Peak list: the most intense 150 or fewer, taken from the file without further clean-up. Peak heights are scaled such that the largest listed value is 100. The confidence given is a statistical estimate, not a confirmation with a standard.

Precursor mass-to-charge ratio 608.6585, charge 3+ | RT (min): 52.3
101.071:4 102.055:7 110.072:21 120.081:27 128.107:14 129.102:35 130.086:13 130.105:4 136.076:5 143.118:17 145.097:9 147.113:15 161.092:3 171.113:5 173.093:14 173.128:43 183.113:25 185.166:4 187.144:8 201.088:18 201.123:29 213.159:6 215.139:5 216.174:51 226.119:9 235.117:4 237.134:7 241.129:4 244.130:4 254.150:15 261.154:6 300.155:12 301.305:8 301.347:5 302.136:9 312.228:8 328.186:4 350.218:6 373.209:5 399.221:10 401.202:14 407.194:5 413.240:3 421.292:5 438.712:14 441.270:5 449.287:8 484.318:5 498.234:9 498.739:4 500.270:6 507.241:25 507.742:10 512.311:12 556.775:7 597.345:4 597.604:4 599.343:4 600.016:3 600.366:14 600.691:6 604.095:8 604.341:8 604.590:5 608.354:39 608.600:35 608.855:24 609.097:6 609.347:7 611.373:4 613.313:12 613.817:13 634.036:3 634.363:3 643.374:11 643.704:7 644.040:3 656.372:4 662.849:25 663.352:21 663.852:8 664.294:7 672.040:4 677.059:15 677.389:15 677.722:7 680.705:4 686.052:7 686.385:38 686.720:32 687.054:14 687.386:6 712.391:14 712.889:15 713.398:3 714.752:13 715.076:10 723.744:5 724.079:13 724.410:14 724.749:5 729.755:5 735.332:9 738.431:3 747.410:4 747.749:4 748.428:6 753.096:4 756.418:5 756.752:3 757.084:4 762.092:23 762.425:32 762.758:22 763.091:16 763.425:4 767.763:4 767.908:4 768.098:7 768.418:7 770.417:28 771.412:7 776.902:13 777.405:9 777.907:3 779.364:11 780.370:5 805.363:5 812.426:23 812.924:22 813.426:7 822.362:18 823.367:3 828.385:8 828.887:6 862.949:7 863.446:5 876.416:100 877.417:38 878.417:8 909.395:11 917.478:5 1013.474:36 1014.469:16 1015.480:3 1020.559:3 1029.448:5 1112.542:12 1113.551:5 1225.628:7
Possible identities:
- VTAEVVLVHPGGGSTSRAS (99%)
Modified residues: none
Molecular formula: C77H130N24O27
Calculated mass: 1822.9537 Da
Error: -0.0 ppm
Intensity explained: 42%
Bond coverage: 10 of 18
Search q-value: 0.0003
From protein: Dolichyl-diphosphooligosaccharide--protein glycosyltransferase subunit 1 (Rpn1, Q91YQ5)
Location: 50-68
Stretches of unproven order: G11-S19
Fragment annotation:
102.055: immonium E
110.072: immonium H
173.128: a2
183.113: b2-18
201.123: b2
254.150: b3-18
300.155: internal-AEV
302.136: internal-TAE
312.228: internal-VVL
328.186: internal-EVV
350.218: internal-LVH
373.209: a4
399.221: internal-AEVV
401.202: b4
438.712: y10^2
441.270: internal-EVVL
449.287: internal-VLVH
498.234: y11-18^2
498.739: y11-18^2+i
500.270: b5
507.241: y11^2
507.742: y11^2+i
556.775: y12^2
599.343: b6
613.313: y13^2
613.817: y13^2+i
662.849: y14^2
663.352: y14^2+i
663.852: y14^2+2i
712.391: y15^2
712.889: y15^2+i
767.908: y16-18^2
776.902: y16^2
777.405: y16^2+i
777.907: y16^2+2i
779.364: y9
780.370: y9+i
812.426: y17^2
812.924: y17^2+i
813.426: y17^2+2i
862.949: y18^2
863.446: y18^2+i
876.416: y10
877.417: y10+i
878.417: y10+2i
1013.474: y11
1014.469: y11+i
1015.480: y11+2i
1112.542: y12
1113.551: y12+i
1225.628: y13

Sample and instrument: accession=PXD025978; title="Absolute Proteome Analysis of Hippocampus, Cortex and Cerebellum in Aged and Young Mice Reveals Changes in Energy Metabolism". Biological source: Mus musculus. Experimental condition: strain: C57BL/10J; extract: SDS lysate, MED FASP LysC and trypsin digest. Digestion of the proteins employed trypsin. Fragmentation by HCD; spectra measured on Q Exactive HF.